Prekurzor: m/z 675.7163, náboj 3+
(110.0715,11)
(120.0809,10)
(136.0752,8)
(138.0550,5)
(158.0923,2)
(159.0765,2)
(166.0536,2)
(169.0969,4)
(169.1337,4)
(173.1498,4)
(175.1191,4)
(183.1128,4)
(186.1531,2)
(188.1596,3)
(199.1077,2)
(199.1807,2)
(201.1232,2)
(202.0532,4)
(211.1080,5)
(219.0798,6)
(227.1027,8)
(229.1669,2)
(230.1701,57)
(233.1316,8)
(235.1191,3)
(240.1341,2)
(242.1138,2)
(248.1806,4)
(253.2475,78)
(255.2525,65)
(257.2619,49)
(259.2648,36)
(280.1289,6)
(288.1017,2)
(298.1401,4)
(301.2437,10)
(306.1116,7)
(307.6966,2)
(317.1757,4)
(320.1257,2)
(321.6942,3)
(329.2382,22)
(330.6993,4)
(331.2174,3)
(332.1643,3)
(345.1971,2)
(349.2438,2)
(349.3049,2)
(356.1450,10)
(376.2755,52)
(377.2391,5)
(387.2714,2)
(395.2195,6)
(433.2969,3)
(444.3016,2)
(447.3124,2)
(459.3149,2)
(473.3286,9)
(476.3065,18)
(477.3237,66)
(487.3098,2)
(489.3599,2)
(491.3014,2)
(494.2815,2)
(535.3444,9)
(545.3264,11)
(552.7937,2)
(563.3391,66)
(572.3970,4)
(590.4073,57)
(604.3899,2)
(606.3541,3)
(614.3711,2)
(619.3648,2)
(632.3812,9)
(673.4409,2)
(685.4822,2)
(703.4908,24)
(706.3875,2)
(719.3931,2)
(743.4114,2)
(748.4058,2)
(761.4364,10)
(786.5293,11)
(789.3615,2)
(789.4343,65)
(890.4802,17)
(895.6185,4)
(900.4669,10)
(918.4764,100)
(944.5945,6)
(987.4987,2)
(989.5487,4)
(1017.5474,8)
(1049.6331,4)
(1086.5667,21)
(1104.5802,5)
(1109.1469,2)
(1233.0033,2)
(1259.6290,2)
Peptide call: [TMT6plex]-VFSPEEVSAM[Oxidation]ILTK[TMT6plex] - high, 99%
Elemental formula: C86[13C]8H155N17[15N]2O27S
Mass error: +0.1 ppm
Bonds covered: 11 of 13
Protein match: Luminal-binding protein 4 (KIW84_070671, A0A9D4ZUR5)
Species: Pisum sativum
Measured neutral mass: 2024.127 Da
Ion assignments: 376.2755 [y1], 477.3237 [y2], 590.4073 [y3], 703.4908 [y4], 329.2382 [b1], 476.3065 [b2], 563.3391 [b3], 789.4343 [b5], 918.4764 [b6], 1017.5474 [b7], 1104.5802 [b8], 459.3149 [y2-H2O], 572.3970 [y3-H2O], 685.4822 [y4-H2O], 786.5293 [y5-CH4SO], 944.5945 [y7-CH4SO], 545.3264 [b3-H2O], 900.4669 [b6-H2O], 1086.5667 [b8-H2O], 301.2437 [a1], 535.3444 [a3], 761.4364 [a5], 890.4802 [a6], 989.5487 [a7], 159.0765 [internal SA], 199.1077 [internal PE-CO], 219.0798 [internal AM[Oxidation]], 227.1027 [internal PE], 288.1017 [internal SAM[Oxidation]-H2O], 306.1116 [internal SAM[Oxidation]], 332.1643 [internal AM[Oxidation]I], 356.1450 [internal PEE], 120.0809 [imm F], 230.1701 [cleaved tag]

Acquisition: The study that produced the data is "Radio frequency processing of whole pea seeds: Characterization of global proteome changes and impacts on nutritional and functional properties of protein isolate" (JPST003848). The sample is from Lathyrus oleraceus subsp. oleraceus. Protein isolate from pea seeds, TMT labelling, fractionation into 8 fractions per plex, LC-MS/MS on Q Exactive. Experimental condition: material: seed protein isolate. The proteins underwent trypsin digestion. Analysis was carried out on Q Exactive.